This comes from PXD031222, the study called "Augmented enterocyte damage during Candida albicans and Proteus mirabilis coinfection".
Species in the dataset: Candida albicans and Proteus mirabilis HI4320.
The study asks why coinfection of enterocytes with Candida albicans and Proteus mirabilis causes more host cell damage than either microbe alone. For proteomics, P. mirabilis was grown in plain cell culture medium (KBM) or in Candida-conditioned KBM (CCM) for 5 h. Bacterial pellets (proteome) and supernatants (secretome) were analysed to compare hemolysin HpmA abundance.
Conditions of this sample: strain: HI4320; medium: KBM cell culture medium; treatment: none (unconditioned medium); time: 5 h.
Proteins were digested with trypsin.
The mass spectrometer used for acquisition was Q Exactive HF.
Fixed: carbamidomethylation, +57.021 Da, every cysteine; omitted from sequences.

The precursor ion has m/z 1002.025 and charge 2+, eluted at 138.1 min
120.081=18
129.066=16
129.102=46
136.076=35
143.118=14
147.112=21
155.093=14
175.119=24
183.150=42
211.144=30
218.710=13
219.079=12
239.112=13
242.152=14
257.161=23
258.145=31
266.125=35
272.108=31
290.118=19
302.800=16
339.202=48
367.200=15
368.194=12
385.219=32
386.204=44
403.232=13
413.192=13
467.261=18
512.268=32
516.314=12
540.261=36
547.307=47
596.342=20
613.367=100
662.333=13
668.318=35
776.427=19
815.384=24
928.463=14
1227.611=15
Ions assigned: {"y1+ +K": 147.112, "y3+ +QQ": 403.232, "y4+ +L": 516.314, "y5+ +P": 613.367, "y6+ +Y": 776.427, "b2+ +MS": 219.079, "b3+ +A": 290.118, "b5+ +LH": 540.261, "b6+ +Q": 668.318, "b7+ +F": 815.384, "b8+ +L": 928.463, "b11+ +GLE": 1227.611, "y1-H2O+": 129.102, "y2-H2O+": 257.161, "y2-NH3+": 258.145, "y3-H2O+": 385.219, "y3-NH3+": 386.204, "y5-NH3+": 596.342, "b3-H2O+": 272.108, "a5+": 512.268, "int(PL-CO)": 183.150, "int(PL)": 211.144, "int(LQ)": 242.152, "int(HQ)": 266.125, "int(PLQ)": 339.202, "int(HQF)": 413.192, "int(PLQQ)": 467.261, "imm(F)": 120.081, "imm(Y)": 136.076}
Peptide call: MSALHQFLGLEYPLQQK (99%)
Mods: none; Formula: C92H143N23O25S; Calculated monoisotopic mass: 2002.0346 Da; Cleavages seen: 11 of 16; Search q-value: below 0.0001; Species: Proteus mirabilis; Neutral mass: 2002.035 Da